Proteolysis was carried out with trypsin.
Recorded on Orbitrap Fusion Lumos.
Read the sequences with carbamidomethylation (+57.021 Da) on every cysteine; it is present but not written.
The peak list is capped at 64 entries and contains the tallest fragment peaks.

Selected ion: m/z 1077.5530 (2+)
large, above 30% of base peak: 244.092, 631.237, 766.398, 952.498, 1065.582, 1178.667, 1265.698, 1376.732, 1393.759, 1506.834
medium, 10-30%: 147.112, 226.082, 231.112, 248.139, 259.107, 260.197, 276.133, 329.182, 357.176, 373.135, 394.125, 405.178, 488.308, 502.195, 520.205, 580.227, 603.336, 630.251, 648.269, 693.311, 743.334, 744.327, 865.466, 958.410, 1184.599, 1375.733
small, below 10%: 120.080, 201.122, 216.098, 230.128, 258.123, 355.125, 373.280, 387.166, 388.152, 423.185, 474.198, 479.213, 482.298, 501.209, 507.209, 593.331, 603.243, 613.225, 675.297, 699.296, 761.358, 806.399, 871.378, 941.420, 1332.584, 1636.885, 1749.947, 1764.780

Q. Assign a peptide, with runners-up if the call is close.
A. QFENEIQSLISVYDDILK
ID confidence: 0.99

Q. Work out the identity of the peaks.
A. 952.498 = y8, 631.237 = b5-NH3, 1265.698 = y11, 766.398 = y6, 1393.759 = y12, 244.092 = int. EN, 1065.582 = y9, 1376.732 = y12-NH3, 1506.834 = y13, 1178.667 = y10, 248.139 = a2, 630.251 = b5-H2O, 865.466 = y7, 502.195 = b4-NH3, 603.336 = y5, 488.308 = y4, 394.125 = int. YDD, 357.176 = int. NEI, 329.182 = int. IQS, 259.107 = b2-NH3, 405.178 = b3, 260.197 = y2, 226.082 = int. EN-H2O, 276.133 = b2, 373.135 = int. ENE, 1184.599 = b10-H2O, 648.269 = b5, 1375.733 = y12-H2O, 520.205 = int. FENE, 147.112 = y1, 743.334 = b6-H2O, 744.327 = b6-NH3, 507.209 = int. YDDI, 258.123 = b2-H2O, 355.125 = int. ENE-H2O, 120.080 = imm F, 501.209 = b4-H2O, 388.152 = b3-NH3, 387.166 = b3-H2O, 1764.780 = b15-NH3, 373.280 = y3, 216.098 = int. QS, 201.122 = int. SL

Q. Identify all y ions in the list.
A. y1, y2, y3, y4, y5, y6, y7, y8, y9, y10, y11, y12 and y13.

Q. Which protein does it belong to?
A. Septation ring formation regulator EzrA (ezrA, P64002), residues 352 to 369.

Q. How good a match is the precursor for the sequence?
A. The m/z should be 1077.5519 in theory, so the error is +1.0 ppm.

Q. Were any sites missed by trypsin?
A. None present.